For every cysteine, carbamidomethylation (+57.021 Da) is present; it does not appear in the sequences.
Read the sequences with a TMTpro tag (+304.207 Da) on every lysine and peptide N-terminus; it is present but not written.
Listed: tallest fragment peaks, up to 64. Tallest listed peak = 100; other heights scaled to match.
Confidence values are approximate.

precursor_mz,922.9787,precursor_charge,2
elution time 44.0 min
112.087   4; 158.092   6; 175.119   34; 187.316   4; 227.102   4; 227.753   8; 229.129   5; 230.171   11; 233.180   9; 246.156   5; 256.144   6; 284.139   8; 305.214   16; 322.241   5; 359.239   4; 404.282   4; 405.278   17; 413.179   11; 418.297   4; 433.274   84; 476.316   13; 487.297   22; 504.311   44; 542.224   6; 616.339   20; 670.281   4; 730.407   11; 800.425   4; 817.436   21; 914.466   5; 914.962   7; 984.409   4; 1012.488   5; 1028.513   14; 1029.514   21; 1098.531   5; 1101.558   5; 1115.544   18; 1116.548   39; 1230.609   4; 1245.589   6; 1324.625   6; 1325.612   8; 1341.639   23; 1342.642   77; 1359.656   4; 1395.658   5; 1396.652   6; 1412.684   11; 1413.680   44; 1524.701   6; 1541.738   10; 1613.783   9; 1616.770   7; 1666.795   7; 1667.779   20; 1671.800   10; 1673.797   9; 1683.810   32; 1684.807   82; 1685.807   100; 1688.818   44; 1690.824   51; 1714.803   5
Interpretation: QAPESPWEEQLAR
Estimated confidence: 99%
Not ruled out: none found
PTMs: only the fixed ones
Elemental formula: C75[13C]7H126N20[15N]2O26
Share of listed intensity explained: 39%
Backbone bonds with an ion: 9 of 12
From protein: DNA-directed RNA polymerase, mitochondrial (POLRMT, O00411)
Location: 181-193
Precursor neutral mass: 1843.943 Da
Identified fragments: imm. R-NH3 = 112.087, y1-NH3 = 158.092, y1 = 175.119, y2-NH3 = 229.129, y2 = 246.156, tag ion = 305.214, y3 = 359.239, a1 = 405.278, internal PWE = 413.179, b1 = 433.274, a2 = 476.316, y4 = 487.297, b2 = 504.311, internal PWEE = 542.224, y5 = 616.339, internal PWEEQ = 670.281, b4 = 730.407, b5 = 817.436, precursor-NH3++ = 914.466, precursor-NH3++ iso1 = 914.962, y8 = 1028.513, y9-NH3 = 1098.531, y9 = 1115.544, y11-NH3 = 1324.625, y11 = 1341.639, y12-NH3 = 1395.658, y12-NH3 iso1 = 1396.652, y12 = 1412.684

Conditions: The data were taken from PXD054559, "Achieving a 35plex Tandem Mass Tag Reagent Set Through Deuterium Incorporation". Sample from Homo sapiens. Conditions of this sample: material: cells. Digestion of the proteins employed trypsin. MS/MS fragmentation: HCD.